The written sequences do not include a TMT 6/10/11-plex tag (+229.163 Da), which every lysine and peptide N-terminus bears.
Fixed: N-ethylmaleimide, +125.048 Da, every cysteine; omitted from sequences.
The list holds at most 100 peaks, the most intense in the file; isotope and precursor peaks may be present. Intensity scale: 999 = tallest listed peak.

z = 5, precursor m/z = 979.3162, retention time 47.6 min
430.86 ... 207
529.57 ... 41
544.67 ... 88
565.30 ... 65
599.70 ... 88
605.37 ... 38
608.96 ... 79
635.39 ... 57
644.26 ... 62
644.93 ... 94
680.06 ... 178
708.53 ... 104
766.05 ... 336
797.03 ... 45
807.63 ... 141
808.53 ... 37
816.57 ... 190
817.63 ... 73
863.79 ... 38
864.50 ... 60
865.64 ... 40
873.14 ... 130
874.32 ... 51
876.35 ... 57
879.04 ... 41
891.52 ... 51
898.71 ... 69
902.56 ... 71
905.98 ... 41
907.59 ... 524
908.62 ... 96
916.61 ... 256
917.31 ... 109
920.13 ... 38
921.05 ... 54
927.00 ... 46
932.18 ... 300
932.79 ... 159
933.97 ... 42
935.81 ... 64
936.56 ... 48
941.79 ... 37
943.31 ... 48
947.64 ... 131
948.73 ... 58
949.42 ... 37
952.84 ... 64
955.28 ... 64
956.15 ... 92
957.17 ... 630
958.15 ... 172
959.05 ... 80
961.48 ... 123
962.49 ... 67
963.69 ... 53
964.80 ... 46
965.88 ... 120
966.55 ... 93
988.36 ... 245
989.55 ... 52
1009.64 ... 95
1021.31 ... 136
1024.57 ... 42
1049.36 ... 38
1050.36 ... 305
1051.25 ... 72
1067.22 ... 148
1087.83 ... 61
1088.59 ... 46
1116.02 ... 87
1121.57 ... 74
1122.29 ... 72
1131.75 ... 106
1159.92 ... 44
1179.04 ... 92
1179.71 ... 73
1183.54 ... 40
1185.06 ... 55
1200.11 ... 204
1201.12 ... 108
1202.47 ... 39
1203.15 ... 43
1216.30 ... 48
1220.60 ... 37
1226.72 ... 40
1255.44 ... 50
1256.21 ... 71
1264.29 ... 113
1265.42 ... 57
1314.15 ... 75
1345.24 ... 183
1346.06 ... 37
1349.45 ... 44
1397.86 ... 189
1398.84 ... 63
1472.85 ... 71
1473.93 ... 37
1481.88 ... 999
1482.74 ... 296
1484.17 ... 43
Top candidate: TKGDTPASAAGDTLSVPAPAVQHEDTIKTECPNTNEGK, probability 99%
Modifications: only the fixed ones
Formula: C198[13C]16H347N51[15N]4O72S
Share of listed intensity explained: 49%
Fragment assignments:
  430.86 b4(2+)
  680.06 b10(2+)
  708.53 b11(2+)
  766.05 b12(2+)
  816.57 b13(2+)
  873.14 b14(2+)
  907.59 b15-H2O(2+)
  916.61 b15(2+)
  932.18 y20(3+)
  961.48 b5
  962.49 b5 M+1
  965.88 b16(2+)
  988.36 y7
  989.55 y7 M+1
  1009.64 y13(2+)
  1021.31 y23(3+)
  1050.36 y24(3+) or b18(2+)
  1067.22 y14(2+)
  1131.75 y15(2+)
  1179.04 y28(3+)
  1200.11 y16(2+)
  1264.29 y17(2+)
  1345.24 y34(3+) or y9
  1397.86 y20(2+)
  1481.88 y22(2+)

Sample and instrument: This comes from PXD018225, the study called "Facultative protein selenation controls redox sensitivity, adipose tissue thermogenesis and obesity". The sample is from Mus musculus. Proteins were digested with trypsin. The peptide ions were fragmented by CID; the mass spectrometer was LTQ Orbitrap Velos. Fragment masses are of low resolution, good to about 0.5 m/z.